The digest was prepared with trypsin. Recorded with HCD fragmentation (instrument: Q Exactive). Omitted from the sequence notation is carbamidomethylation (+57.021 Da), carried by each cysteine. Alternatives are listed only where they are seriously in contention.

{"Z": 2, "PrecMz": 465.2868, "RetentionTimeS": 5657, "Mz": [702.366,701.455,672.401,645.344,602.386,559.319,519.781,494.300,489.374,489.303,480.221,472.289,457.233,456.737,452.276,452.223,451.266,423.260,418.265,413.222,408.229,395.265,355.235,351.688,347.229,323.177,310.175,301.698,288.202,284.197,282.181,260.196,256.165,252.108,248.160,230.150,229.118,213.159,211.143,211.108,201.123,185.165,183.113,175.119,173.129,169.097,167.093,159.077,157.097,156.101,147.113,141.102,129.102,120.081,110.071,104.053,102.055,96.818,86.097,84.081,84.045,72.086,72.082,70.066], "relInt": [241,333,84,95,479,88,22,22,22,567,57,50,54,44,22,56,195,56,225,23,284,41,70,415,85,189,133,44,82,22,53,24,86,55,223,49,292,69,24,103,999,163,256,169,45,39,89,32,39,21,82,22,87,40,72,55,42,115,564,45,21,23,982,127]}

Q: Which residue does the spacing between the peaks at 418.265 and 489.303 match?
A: Spacing 71.038 -> alanine (A), residue mass 71.037.

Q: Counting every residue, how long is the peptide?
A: It has 9 residues.

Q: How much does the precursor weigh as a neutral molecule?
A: Neutral mass: 928.559 Da; formula: (m/z − 1.00728) × 2.

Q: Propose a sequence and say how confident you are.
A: EVVLAAVTK 0.99

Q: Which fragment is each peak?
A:
72.082	V immonium
84.045	E-H2O immonium
84.081	K-NH3 immonium
86.097	L/I immonium
102.055	a1
129.102	y1-H2O
147.113	y1
185.165	int VL-CO
201.123	a2
211.108	b2-H2O
213.159	int VL
229.118	b2
230.150	y2-H2O
248.160	y2
256.165	int LAA
284.197	int VLA
301.698	y6 2+
310.175	b3-H2O
347.229	y3
355.235	int VLAA
418.265	y4
423.260	b4-H2O
489.303	y5
494.300	b5-H2O
602.386	y6
701.455	y7

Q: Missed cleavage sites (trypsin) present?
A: No site was missed.

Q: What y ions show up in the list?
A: y1, y2, y3, y4, y5, y6 and y7.

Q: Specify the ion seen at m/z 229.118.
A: m/z 229.118 is assigned as b2, that is, the first 2 residues (EV), charge 1+.

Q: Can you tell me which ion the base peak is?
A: At m/z 201.123: a2, corresponding to the first 2 residues (EV), charge 1+, minus CO.